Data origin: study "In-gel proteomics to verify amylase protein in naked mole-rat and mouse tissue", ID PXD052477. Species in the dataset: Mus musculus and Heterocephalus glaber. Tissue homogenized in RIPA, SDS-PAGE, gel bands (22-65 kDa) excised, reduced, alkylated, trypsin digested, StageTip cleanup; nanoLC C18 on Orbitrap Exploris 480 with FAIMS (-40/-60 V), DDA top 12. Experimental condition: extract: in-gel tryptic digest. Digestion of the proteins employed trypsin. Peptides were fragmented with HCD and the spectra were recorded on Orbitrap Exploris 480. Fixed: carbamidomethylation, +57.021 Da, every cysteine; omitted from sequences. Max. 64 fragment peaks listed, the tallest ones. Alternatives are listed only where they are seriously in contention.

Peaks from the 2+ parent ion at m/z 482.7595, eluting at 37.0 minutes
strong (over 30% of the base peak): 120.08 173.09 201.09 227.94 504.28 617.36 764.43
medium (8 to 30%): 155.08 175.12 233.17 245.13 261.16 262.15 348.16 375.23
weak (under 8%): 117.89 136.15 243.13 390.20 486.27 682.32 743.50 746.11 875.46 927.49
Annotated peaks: 120.08: imm. F, 173.09: a2, 175.12: y1, 201.09: b2, 233.17: internal FI-CO, 243.13: internal IE, 245.13: y2-NH3, 261.16: internal FI, 262.15: y2, 348.16: b3, 375.23: y3, 486.27: y4-H2O, 504.28: y4, 617.36: y5, 764.43: y6, 875.46: y7-H2O
Candidate: AEFIEISR
Probability: 99%
Share of listed intensity explained: 87%
Bond coverage: 6 of 7
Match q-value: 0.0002
Observed mass: 963.504 Da